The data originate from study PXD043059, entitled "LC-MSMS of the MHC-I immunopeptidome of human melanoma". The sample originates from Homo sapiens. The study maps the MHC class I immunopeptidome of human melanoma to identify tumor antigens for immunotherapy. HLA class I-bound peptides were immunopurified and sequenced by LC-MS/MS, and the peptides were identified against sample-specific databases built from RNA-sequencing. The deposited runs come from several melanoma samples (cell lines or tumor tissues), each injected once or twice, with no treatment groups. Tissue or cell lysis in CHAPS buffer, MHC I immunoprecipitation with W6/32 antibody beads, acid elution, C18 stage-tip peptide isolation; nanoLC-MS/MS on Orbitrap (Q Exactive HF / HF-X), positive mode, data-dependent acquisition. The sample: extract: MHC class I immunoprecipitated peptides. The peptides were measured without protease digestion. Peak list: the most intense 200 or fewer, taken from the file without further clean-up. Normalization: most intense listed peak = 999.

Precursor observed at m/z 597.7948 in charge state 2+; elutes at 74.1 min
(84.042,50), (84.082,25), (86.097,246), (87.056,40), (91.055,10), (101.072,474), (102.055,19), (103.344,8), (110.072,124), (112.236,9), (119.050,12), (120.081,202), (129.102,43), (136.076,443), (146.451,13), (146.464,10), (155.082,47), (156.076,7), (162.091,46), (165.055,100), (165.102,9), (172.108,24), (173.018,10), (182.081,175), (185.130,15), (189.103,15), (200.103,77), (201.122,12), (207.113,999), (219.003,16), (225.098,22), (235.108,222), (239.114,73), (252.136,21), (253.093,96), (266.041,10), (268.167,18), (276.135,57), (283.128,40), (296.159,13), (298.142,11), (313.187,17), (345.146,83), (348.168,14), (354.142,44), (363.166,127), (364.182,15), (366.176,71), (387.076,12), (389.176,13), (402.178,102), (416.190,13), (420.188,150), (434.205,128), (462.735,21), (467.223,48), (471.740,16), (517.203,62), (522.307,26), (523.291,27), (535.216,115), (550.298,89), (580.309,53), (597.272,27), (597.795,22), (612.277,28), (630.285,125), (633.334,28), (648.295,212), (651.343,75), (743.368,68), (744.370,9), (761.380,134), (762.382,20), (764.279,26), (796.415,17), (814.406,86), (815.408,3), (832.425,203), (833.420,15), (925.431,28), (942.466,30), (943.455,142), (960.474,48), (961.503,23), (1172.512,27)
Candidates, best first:
- SFQAILDHTY: 0.99
Modified residues: none
Elemental formula: C55H79N13O17
Theoretical neutral mass: 1193.5717 Da
Precursor error: +2.8 ppm
Explained intensity: 81%
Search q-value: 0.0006
Source protein: Actin-like protein 6A (ACTL6A, O96019)
Residues: 98-107
Annotation: imm(L/I) 86.097 | imm(Q) 101.072 | imm(H) 110.072 | imm(F) 120.081 | imm(Y) 136.076 | int(QA-28) 172.108 | y1 182.081 | int(AI) 185.130 | int(QA) 200.103 | a2 207.113 | int(DH-28) 225.098 | b2 235.108 | int(HT) 239.114 | int(DH) 253.093 | int(FQ) 276.135 | y2 283.128 | int(QAI) 313.187 | int(DHT) 354.142 | b3 363.166 | int(LDH) 366.176 | y3-18 402.178 | b4-18 416.190 | y3 420.188 | b4 434.205 | int(LDHT) 467.223 | y8-18^2 471.740 | y4-18 517.203 | y4 535.216 | parent^2 597.795 | y5-18 630.285 | y5 648.295 | y6-18 743.368 | y6-18 13C 744.370 | y6 761.380 | y6 13C 762.382 | y7-18 814.406 | y7-18 13C 815.408 | y7 832.425 | y8-18 942.466 | y8-17 943.455 | y8 960.474